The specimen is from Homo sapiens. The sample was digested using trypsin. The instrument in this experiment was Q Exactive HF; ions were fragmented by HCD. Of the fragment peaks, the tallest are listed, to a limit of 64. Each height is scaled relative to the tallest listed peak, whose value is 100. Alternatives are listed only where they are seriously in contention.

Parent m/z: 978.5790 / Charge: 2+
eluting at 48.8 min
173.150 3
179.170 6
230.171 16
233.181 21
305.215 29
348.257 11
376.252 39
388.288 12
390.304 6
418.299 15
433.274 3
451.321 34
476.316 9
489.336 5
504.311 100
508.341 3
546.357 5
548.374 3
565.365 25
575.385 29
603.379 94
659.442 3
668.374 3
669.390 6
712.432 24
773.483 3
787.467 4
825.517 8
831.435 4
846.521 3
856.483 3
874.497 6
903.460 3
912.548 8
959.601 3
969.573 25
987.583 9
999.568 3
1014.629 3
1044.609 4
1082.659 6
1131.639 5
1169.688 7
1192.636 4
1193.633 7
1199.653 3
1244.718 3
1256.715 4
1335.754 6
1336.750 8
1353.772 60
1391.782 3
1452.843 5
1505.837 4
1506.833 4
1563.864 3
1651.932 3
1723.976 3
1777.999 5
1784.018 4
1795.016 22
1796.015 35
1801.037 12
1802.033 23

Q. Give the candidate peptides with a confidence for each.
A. [+304.2071]-AQVPSSLGSLFNK[+304.2071] (prob. 99%)

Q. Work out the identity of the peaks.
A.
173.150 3 [?]
179.170 6 [?]
230.171 16 [?]
233.181 21 [?]
305.215 29 [cleaved tag]
348.257 11 [a1]
376.252 39 [b1]
388.288 12 [?]
390.304 6 [?]
418.299 15 [?]
433.274 3 [?]
451.321 34 [y1]
476.316 9 [a2]
489.336 5 [?]
504.311 100 [b2]
508.341 3 [?]
546.357 5 [?]
548.374 3 [?]
565.365 25 [y2]
575.385 29 [a3]
603.379 94 [b3]
659.442 3 [?]
668.374 3 [?]
669.390 6 [?]
712.432 24 [y3]
773.483 3 [?]
787.467 4 [b5]
825.517 8 [y4]
831.435 4 [?]
846.521 3 [?]
856.483 3 [b6-H2O]
874.497 6 [b6]
903.460 3 [?]
912.548 8 [y5]
959.601 3 [?]
969.573 25 [y6]
987.583 9 [b7]
999.568 3 [?]
1014.629 3 [?]
1044.609 4 [b8]
1082.659 6 [y7]
1131.639 5 [b9]
1169.688 7 [y8]
1192.636 4 [?]
1193.633 7 [?]
1199.653 3 [?]
1244.718 3 [b10]
1256.715 4 [y9]
1335.754 6 [y10-H2O]
1336.750 8 [y10-NH3]
1353.772 60 [y10]
1391.782 3 [b11]
1452.843 5 [y11]
1505.837 4 [b12]
1506.833 4 [b12 isotope]
1563.864 3 [y12-NH3]
1651.932 3 [?]
1723.976 3 [?]
1777.999 5 [?]
1784.018 4 [?]
1795.016 22 [?]
1796.015 35 [?]
1801.037 12 [?]
1802.033 23 [?]

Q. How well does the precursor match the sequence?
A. Expected m/z 978.5741; deviation +5.0 ppm.

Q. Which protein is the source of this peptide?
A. Armadillo repeat-containing X-linked protein 3 (ARMCX3, Q9UH62), residues 283 to 295.

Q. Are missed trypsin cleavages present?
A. It has none.